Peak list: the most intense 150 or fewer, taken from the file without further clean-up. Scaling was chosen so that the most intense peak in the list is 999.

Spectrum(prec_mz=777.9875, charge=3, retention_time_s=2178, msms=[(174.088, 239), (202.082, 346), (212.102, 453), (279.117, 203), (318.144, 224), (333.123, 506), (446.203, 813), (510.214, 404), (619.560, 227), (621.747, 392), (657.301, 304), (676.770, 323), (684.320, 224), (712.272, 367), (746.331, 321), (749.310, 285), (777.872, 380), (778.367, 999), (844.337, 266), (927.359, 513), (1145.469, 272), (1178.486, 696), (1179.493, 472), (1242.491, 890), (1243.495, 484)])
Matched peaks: y4 510.214 | y6 +SD 712.272 | y8 +NT 927.359 | y11 +PSM 1242.491 | y11++ 621.747 | y15++ 844.337 | b2 +NS 202.082 | b3 +M 333.123 | y11-CH4SO 1178.486 | y12-H2O++ 676.770 | a2 174.088 | int PN 212.102 | int PGY 318.144 | int PGYQ 446.203 | y11-CH4SO 13C 1179.493 | y11 13C 1243.495
Proposed peptide: NSMTPNPGYQPSMNTSDMM[Oxidation]GR
Assignment confidence: 0.55
Next best: NSMTPNPGYQPSMNTSDM[Oxidation]MGR (prob. 0.35)
Protein match: AT-rich interactive domain-containing protein 1A (ARID1A, O14497) | Protein's organism: Homo sapiens | Observed mass: 2330.941 Da

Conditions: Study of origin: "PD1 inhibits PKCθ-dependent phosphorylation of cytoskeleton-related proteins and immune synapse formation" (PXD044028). Species of origin: Homo sapiens. The study asks which intracellular pathways PD1 engagement targets in primary human T cells, using phosphoproteomics and PKCθ co-immunoprecipitation. These runs are PKCθ immunoprecipitates from CD4 T cells triggered with TCR-stimulatory beads carrying PDL1 (PD1 triggering) or a control protein (TACI). The sample: material: primary CD4 T cells; extract: anti-PKCθ immunoprecipitation. Digest: trypsin.